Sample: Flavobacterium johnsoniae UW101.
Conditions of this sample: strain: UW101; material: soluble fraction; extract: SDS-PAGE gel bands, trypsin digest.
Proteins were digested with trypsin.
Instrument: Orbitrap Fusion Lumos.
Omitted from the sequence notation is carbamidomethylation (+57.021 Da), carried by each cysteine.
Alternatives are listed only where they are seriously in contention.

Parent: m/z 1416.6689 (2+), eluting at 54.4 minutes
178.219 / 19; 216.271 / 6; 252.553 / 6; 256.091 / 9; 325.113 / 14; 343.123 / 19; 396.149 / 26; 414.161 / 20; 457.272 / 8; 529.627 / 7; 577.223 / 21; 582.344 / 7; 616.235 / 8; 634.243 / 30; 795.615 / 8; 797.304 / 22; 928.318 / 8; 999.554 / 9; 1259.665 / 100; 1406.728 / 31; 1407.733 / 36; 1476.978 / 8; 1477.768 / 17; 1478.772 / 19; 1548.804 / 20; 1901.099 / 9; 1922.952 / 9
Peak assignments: 999.554 (y9), 1259.665 (y11 +PY), 1406.728 (y12 +F), 1477.768 (y13 +A), 1548.804 (y14 +A), 1922.952 (y18), 256.091 (b2 +(+26.02)-DN), 343.123 (b3 +S), 414.161 (b4 +A), 577.223 (b5 +Y), 634.243 (b6 +G), 797.304 (b7 +Y), 325.113 (b3-18), 396.149 (b4-18), 616.235 (b6-18), 1407.733 (y12 M+1), 1478.772 (y13 M+1)
Best hit: (+26.02)-DNSAYGYLSESAAAFPYGEALNNILR, uncertain